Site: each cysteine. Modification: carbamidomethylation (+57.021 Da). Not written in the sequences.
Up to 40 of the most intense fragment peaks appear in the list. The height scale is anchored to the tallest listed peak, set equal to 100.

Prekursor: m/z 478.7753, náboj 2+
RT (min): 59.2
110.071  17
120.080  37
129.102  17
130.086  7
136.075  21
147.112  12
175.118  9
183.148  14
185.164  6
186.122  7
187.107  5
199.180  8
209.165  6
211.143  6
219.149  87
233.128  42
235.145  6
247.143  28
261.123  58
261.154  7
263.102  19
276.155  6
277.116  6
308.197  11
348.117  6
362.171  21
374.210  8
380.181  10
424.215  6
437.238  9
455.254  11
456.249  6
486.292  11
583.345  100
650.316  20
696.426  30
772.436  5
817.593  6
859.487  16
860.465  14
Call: PYLPPLEK - very strong, 99%
Formula: C47H73N9O12 | Error: -1.9 ppm | Explained intensity: 51% | Bonds covered: 6 of 7 | Taxon: Homo sapiens | Neutral mass: 955.536 Da | Peptide ends: one end was not made by the enzyme | Order not fixed by the main ion series: P5-L6
Assignments: y5 (583.345); b2 (261.123); a2 (233.128); y6 (696.426); imm. Y (136.075); y1-H2O (129.102); y7 (859.487); int. LP-CO (183.148); y1 (147.112); y4 (486.292); int. LPP (308.197); int. PPLE (437.238); b3 (374.210); y1-NH3 (130.086); int. LP (211.143); y2 (276.155)

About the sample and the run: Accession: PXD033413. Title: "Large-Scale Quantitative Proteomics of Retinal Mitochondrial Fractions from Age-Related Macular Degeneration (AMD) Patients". Species of origin: Homo sapiens. Sample conditions: material: retinal pigment epithelium, organelle-enriched fraction; clinical group: early AMD (Minnesota Grading System stage 2). Protein cleavage by trypsin. Source instrument: Orbitrap Fusion Lumos.